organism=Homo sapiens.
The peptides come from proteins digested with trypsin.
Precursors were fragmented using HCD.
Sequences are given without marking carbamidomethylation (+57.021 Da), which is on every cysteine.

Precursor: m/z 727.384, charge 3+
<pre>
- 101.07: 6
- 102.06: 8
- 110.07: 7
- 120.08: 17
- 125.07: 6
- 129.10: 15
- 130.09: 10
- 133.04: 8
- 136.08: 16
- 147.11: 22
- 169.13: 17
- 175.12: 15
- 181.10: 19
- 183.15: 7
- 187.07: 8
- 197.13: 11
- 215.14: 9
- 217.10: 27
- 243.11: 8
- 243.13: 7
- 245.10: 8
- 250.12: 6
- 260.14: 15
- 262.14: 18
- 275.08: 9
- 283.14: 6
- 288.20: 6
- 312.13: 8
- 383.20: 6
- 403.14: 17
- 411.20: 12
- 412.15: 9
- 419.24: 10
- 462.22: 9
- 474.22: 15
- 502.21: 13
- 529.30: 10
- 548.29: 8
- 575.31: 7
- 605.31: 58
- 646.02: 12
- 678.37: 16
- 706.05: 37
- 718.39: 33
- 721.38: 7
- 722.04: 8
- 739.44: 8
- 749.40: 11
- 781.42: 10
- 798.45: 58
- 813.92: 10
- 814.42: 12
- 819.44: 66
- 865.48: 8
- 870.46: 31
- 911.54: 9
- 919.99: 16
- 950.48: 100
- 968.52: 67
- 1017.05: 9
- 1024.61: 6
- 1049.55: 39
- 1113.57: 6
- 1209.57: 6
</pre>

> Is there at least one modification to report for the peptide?
Yes, it carries oxidation on M1.

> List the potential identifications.
M[Oxidation]PPVLEERVPINDVLAEDK 99%

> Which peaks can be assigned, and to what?
147.11: y1; 262.14: y2; 462.22: y4; 575.31: y5; 1113.57: y10; 749.40: y13^2; 813.92: y14^2; 870.46: y15^2; 919.99: y16^2; 968.52: y17^2; 646.02: y17^3; 1017.05: y18^2; 678.37: y18^3; 245.10: b2; 129.10: y1-H2O; 130.09: y1-NH3; 548.29: y10-H2O^2; 181.10: b2-CH4SO; 950.48: b8-H2O; 1049.55: b9-H2O; 217.10: a2; 706.05: parent-CH4SO^3; 721.38: parent-H2O^3; 102.06: E immonium; 814.42: y14^2+i